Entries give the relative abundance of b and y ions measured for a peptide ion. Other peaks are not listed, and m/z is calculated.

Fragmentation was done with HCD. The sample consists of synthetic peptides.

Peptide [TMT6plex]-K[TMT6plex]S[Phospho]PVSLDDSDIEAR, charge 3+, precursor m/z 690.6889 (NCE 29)
```text
{175.1190, 140} y1
{246.1561, 360} y2
{294.2177, 70} b1++
{375.1987, 20} y3
{377.7169, 679} b2++
{475.7775, 170} b4++
{488.2827, 210} y4
{575.8355, 10} b6++
{587.4281, 20} b1
{633.3490, 80} b7++
{690.3417, 529} y6
{690.8624, 999} b8++
{791.8919, 120} b10++
{805.3687, 70} y7
{848.4340, 20} b11++
{912.9553, 60} b12++
{920.3956, 30} y8
{948.4738, 10} b13++
{1033.4796, 30} y9
{1120.5117, 50} y10
{1316.6328, 220} y12
```

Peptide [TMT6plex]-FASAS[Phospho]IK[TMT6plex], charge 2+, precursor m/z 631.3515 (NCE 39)
```text
{376.2757, 999} y1
{377.2386, 689} b1
{448.2757, 470} b2
{489.3598, 370} y2
{535.3077, 350} b3
{606.3448, 230} b4
```

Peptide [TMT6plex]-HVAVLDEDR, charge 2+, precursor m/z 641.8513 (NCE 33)
```text
{175.1190, 999} y1
{290.1459, 642} y2
{367.2291, 749} b1
{419.1885, 749} y3
{466.2975, 428} b2
{497.2820, 36} b7++
{537.3347, 428} b3
{636.4031, 464} b4
{647.2995, 36} y5
{746.3679, 107} y6
{749.4871, 214} b5
{817.4050, 571} y7
{864.5141, 535} b6
{916.4734, 642} y8
{993.5566, 178} b7
{1108.5836, 285} b8
```

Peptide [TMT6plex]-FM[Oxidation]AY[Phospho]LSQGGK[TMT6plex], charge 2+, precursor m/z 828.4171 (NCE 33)
```text
{376.2757, 719} y1
{377.2386, 999} b1
{433.2972, 380} y2
{490.3187, 729} y3
{524.2740, 330} b2
{595.3112, 130} b3
{618.3773, 320} y4
{705.4092, 579} y5
{818.4933, 340} y6
{838.3408, 130} b4
{951.4249, 130} b5
{1038.4569, 50} b6
{1061.5229, 180} y7
{1132.5601, 330} y8
{1166.5155, 50} b7
{1279.5955, 120} y9
```

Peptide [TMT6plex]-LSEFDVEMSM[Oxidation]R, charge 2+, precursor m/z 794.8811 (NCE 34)
```text
{175.1190, 350} y1
{343.2543, 509} b1
{409.1864, 10} y3
{430.2863, 180} b2
{540.2269, 100} y4
{559.3289, 300} b3
{669.2695, 20} y5
{706.3973, 120} b4
{768.3379, 150} y6
{821.4243, 999} b5
{883.3648, 20} y7
{920.4927, 250} b6
{1030.4332, 30} y8
{1049.5353, 440} b7
{1180.5757, 110} b8
{1246.5078, 30} y10
{1267.6078, 60} b9
```